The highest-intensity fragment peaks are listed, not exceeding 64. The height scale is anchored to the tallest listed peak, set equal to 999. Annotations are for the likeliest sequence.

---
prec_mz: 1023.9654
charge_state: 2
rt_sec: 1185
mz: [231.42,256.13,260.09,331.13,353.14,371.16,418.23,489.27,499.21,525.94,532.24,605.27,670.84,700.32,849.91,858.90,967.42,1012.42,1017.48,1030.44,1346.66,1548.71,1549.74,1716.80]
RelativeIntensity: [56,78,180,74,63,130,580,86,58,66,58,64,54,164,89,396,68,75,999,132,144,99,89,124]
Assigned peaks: 418.23 (y4), 489.27 (y5 +A), 1017.48 (y11), 1346.66 (y13 +SK[GG]), 1548.71 (y15 +SD), 1716.80 (y17 +PA), 858.90 (y17²⁺), 260.09 (b3 +SDG), 331.13 (b4 +A), 499.21 (b6 +PA), 1030.44 (b10), 849.91 (y17-H2O²⁺), 1012.42 (b10-H2O), 256.13 (internal-PAS), 371.16 (internal-PASD), 532.24 (internal-SDSK[GG]), 700.32 (internal-PASDSK[GG])
Call: SDGAPASDSK[GG]PGSSEAAPSSK (0.90)
Chemical formula: C81H131N25O37
Monoisotopic mass: 2045.9138 Da
Mass error: +1.2 ppm
Bonds covered: 7 of 20
Residues the ladder does not order: S1-G3, P5-A6, S7-D8, S9-K10, P11-A16, P18-K21

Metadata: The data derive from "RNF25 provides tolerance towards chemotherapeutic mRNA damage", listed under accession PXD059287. The sample material stems from Homo sapiens. Proteins were cut into peptides with trypsin. Fragment spectra were generated by HCD and measured on Q Exactive Plus.